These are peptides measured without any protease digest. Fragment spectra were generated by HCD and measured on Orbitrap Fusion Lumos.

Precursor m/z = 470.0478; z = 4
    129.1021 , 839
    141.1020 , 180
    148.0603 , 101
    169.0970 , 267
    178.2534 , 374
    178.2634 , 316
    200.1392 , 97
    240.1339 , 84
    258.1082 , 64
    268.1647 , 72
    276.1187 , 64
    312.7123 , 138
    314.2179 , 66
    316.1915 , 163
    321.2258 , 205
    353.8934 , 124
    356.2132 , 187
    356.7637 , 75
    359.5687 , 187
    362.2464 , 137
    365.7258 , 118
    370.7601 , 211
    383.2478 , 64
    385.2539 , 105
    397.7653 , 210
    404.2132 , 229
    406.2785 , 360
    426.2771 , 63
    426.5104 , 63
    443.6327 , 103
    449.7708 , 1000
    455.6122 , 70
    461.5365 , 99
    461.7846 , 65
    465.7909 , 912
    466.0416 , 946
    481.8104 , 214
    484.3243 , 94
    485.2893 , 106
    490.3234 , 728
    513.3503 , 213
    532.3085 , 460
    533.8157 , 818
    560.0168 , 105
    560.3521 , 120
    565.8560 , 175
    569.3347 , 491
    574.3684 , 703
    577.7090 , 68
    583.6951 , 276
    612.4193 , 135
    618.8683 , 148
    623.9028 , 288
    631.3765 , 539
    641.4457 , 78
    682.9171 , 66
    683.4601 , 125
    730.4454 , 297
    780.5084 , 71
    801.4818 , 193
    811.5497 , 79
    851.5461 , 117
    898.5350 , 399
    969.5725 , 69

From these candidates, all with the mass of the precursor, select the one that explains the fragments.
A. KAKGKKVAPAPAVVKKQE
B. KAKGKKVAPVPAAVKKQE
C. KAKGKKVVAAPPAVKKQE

Which one? A, KAKGKKVAPAPAVVKKQE.

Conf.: 99%
Explained peaks: 449.7708 (y8^2+), 466.0416 (p-NH3^4+ 13C), 465.7909 (p-NH3^4+), 533.8157 (y10^2+), 490.3234 (b10^2+), 574.3684 (b12^2+), 631.3765 (y5), 569.3347 (y11^2+), 532.3085 (y4), 898.5350 (y8), 406.2785 (b8^2+), 730.4454 (y6), 623.9028 (b13^2+), 583.6951 (y17^3+), 169.0970 (AP internal), 404.2132 (y3), 481.8104 (b10-NH3^2+), 513.3503 (b5), 370.7601 (b7^2+), 397.7653 (b8-NH3^2+), 321.2258 (b6^2+), 801.4818 (y7), 356.2132 (y10^3+), 359.5687 (b11^3+), 141.1020 (AP-CO internal), 565.8560 (b12-NH3^2+), 316.1915 (y5^2+), 618.8683 (y12^2+), 312.7123 (b6-NH3^2+), 362.2464 (b7-NH3^2+), 560.3521 (y16^3+ 13C), 365.7258 (y6^2+), 485.2893 (y9^2+), 560.0168 (y16^3+), 385.2539 (b4), 148.0603 (y1), 200.1392 (b2), 484.3243 (VKKQ internal), 240.1339 (APA internal), 811.5497 (b8), 641.4457 (b6), 268.1647 (VAP internal), 455.6122 (y13^3+), 969.5725 (y9), 682.9171 (y13^2+), 314.2179 (KGK internal), 383.2478 (b12^3+), 258.1082 (y2-H2O), 276.1187 (y2)